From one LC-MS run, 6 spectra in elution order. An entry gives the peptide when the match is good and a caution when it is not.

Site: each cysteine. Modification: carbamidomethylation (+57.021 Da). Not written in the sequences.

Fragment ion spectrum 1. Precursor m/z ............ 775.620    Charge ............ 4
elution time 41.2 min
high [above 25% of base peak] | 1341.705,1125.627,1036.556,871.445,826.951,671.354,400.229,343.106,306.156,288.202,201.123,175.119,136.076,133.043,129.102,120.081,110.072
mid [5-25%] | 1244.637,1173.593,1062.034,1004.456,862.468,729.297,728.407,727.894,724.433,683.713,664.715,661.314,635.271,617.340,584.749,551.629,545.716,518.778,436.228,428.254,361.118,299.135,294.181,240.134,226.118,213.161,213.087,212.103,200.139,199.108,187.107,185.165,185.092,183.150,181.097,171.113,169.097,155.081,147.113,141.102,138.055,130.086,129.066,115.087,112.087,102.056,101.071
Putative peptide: EACPNSSASN[Deamidated]ASGAAAPTLPAHPSTLTHPQR
Confidence: 45%
Alternative assignments: EACPN[Deamidated]SSASNASGAAAPTLPAHPSTLTHPQR 40%
The peaks do not settle the modification site.
Fragment annotation (top candidate): 175.119 = y1 | 400.229 = y3 | 1036.556 = y9 | 518.778 = y9^2 | 1173.593 = y10 | 1244.637 = y11 | 1341.705 = y12 | 671.354 = y12^2 | 727.894 = y13^2 | 826.951 = y15^2 | 551.629 = y15^3 | 862.468 = y16^2 | 361.118 = b3 | 343.106 = b3-H2O | 102.056 = a1 | 240.134 = int(AAP) | 299.135 = int(PNS) | 306.156 = int(PAH) | 617.340 = int(PTLPAH) | 101.071 = immonium Q | 110.072 = immonium H | 112.087 = immonium R-NH3 | 133.043 = immonium C(cam)

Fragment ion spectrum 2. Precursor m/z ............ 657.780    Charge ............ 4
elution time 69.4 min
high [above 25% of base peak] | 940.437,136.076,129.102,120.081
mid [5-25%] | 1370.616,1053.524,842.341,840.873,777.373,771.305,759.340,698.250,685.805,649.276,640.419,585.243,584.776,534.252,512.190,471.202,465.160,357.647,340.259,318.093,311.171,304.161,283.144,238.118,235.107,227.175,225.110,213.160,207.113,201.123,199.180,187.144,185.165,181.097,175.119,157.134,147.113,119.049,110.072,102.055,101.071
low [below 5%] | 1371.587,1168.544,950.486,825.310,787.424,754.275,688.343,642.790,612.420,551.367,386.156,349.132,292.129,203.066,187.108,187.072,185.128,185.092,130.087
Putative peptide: [Acetyl]-M[Oxidation]VQCNEGAYFSDDIYKDTEER
Confidence: 99%
Chemical formula: C110H162N28O43S2
Fragment annotation: 175.119 = y1 | 304.161 = y2 | 534.252 = y4 | 649.276 = y5 | 777.373 = y6 | 940.437 = y7 | 1053.524 = y8 | 1168.544 = y9 | 584.776 = y9^2 | 1370.616 = y11 | 685.805 = y11^2 | 759.340 = y12^2 | 840.873 = y13^2 | 187.072 = int(EG) | 203.066 = int(SD) | 207.113 = int(AY-CO) | 235.107 = int(AY) | 292.129 = int(GAY) | 318.093 = int(SDD) | 465.160 = int(FSDD) | 101.071 = immonium Q | 102.055 = immonium E | 120.081 = immonium F | 136.076 = immonium Y

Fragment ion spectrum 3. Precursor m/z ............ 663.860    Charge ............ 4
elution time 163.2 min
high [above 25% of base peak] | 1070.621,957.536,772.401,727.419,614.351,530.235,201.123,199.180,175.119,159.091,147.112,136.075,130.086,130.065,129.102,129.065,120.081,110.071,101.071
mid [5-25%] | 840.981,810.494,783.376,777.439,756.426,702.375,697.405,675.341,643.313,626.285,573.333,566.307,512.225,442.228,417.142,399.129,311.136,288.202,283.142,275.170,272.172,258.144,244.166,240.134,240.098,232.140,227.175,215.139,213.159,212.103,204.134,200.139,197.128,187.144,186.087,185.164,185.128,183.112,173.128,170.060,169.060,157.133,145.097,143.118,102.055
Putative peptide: QTWNLQGQALEQAIISQKPQLEK selected as M+1
Confidence: 90%
Chemical formula: C117H191N33O37
Fragment annotation: 147.112 = y1 | 614.351 = y5 | 957.536 = y8 | 1070.621 = y9 | 756.426 = y13^2 | 530.235 = b4 | 643.313 = b5 | 129.102 = y1-H2O | 130.086 = y1-NH3 | 258.144 = y2-H2O | 212.103 = b2-H2O | 512.225 = b4-H2O | 101.071 = a1 | 442.228 = int(QALE) | 102.055 = immonium E | 159.091 = immonium W

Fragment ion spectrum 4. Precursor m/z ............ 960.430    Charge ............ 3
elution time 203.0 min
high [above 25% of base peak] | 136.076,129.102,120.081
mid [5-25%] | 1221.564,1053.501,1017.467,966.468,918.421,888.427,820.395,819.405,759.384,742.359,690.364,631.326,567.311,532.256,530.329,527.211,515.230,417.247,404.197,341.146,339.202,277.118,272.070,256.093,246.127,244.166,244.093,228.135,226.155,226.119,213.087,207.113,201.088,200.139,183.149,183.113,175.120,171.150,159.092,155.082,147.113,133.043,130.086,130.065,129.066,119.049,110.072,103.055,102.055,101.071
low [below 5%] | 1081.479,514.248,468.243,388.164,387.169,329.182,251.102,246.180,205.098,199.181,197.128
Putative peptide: EALTKDMEYFFGENWEEQVQCPK selected as M+1
Confidence: 90%
Chemical formula: C128H184N30O42S2
Fragment annotation: 147.113 = y1 | 244.166 = y2 | 404.197 = y3 | 532.256 = y4 | 631.326 = y5 | 759.384 = y6 | 888.427 = y7 | 1017.467 = y8 | 201.088 = b2 | 918.421 = b8 | 1081.479 = b9 | 129.102 = y1-H2O | 130.086 = y1-NH3 | 226.155 = y2-H2O | 387.169 = y3-NH3 | 514.248 = y4-H2O | 515.230 = y4-NH3 | 742.359 = y6-NH3 | 102.055 = a1 | 1053.501 = a9 | 200.139 = int(QV-CO) | 205.098 = int(FG) | 228.135 = int(QV) | 244.093 = int(EN) | 388.164 = int(VQC) | 101.071 = immonium Q | 120.081 = immonium F | 133.043 = immonium C(cam) | 136.076 = immonium Y | 159.092 = immonium W

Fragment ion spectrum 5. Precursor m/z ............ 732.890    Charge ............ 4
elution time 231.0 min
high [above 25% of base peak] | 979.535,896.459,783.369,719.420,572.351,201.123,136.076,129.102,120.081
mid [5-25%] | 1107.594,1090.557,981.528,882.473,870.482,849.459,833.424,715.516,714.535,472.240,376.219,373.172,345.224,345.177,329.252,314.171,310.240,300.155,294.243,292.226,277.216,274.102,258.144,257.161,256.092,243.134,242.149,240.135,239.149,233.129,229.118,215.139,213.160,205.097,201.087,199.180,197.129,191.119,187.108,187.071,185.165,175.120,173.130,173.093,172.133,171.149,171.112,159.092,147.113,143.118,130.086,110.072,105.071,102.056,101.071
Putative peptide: ASDVVLGFAELEGYLQKQPYFGAVIGR selected as M+1
Confidence: 90%
Chemical formula: C136H207N33O39
Fragment annotation: 175.120 = y1 | 345.224 = y3 | 572.351 = y6 | 719.420 = y7 | 979.535 = y9 | 1107.594 = y10 | 274.102 = b3 | 373.172 = b4 | 472.240 = b5 | 256.092 = b3-H2O | 345.177 = a4 | 300.155 = int(LEG) | 314.171 = int(DVV) | 101.071 = immonium Q | 102.056 = immonium E | 120.081 = immonium F | 136.076 = immonium Y

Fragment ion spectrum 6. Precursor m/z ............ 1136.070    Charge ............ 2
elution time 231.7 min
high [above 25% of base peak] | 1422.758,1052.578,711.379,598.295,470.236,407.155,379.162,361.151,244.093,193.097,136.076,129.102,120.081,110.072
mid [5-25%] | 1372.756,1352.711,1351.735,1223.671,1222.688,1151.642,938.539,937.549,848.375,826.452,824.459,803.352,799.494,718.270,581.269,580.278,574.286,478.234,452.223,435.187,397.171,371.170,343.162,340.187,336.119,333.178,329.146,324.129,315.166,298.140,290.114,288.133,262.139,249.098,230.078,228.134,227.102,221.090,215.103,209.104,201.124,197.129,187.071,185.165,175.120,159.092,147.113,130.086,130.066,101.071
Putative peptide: ADGYVDNLAEAVDLLLQHADK selected as M+1
Confidence: 90%
Chemical formula: C99H156N26O35
Fragment annotation: 147.113 = y1 | 262.139 = y2 | 333.178 = y3 | 470.236 = y4 | 598.295 = y5 | 711.379 = y6 | 824.459 = y7 | 937.549 = y8 | 1052.578 = y9 | 1151.642 = y10 | 1222.688 = y11 | 1351.735 = y12 | 1422.758 = y13 | 187.071 = b2 | 244.093 = b3 | 407.155 = b4 | 848.375 = b8 | 129.102 = y1-H2O | 130.086 = y1-NH3 | 315.166 = y3-H2O | 452.223 = y4-H2O | 580.278 = y5-H2O | 581.269 = y5-NH3 | 718.270 = b7-NH3 | 379.162 = a4 | 193.097 = int(GY-CO) | 209.104 = int(HA) | 215.103 = int(VD) | 221.090 = int(GY) | 228.134 = int(NL) | 230.078 = int(DN) | 324.129 = int(HAD) | 329.146 = int(VDN) | 336.119 = int(DGY) | 343.162 = int(DNL) | 435.187 = int(DGYV) | 101.071 = immonium Q | 110.072 = immonium H | 136.076 = immonium Y

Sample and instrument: The sample derives from Homo sapiens. The study maps proteome changes in primary human peripheral blood mononuclear cells after inflammatory stimulation and after additional treatment with the anti-inflammatory drug dexamethasone. This dataset holds only the cytoplasmic protein fractions of stimulated, dexamethasone-treated cells from three donors, each measured in several runs. The sample: material: peripheral blood mononuclear cells; treatment: inflammatory stimulation plus dexamethasone; extract: cytoplasmic proteins. enzyme=trypsin. Ions fragmented via HCD.